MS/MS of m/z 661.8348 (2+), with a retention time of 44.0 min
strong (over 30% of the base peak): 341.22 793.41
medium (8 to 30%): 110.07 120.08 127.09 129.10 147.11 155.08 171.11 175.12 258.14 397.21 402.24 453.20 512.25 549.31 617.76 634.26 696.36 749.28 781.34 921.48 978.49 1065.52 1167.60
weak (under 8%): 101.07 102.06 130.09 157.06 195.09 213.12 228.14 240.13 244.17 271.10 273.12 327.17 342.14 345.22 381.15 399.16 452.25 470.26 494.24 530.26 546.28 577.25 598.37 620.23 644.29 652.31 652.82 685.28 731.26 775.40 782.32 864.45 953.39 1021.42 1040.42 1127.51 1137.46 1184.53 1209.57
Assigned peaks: 147.11 = y(1), 244.17 = y(2), 341.22 = y(3), 470.26 = y(4), 696.36 = y(6), 793.41 = y(7), 397.21 = y(7)^2+, 864.45 = y(8), 921.48 = y(9), 978.49 = y(10), 1065.52 = y(11), 1209.57 = y(13), 171.11 = b(2), 258.14 = b(3), 530.26 = b(7), 129.10 = y(1)-H2O, 130.09 = y(1)-NH3, 452.25 = y(4)-H2O, 775.40 = y(7)-H2O, 240.13 = b(3)-H2O, 327.17 = b(4)-H2O, 512.25 = b(7)-H2O, 273.12 = int. SGGA, 453.20 = int. PPEE, 102.06 = immonium E
Leading candidate: LGSSGGAPPEEPPK (confidence 99%)
Modifications: none
Chemical formula: C57H91N15O21
Monoisotopic mass: 1321.6514 Da
Mass error: +2.8 ppm
Backbone bonds with an ion: 12 of 13
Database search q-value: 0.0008
Observed mass: 1321.655 Da
Termini: one end was not made by the enzyme
Order not shown by the fragments: P9-E10

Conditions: This sample is of Homo sapiens origin. The sample: material: cells; extract: anti-Flag immunoprecipitation. Peptides were generated by digestion with trypsin. MS2 spectra: HCD, acquired on Q Exactive HF.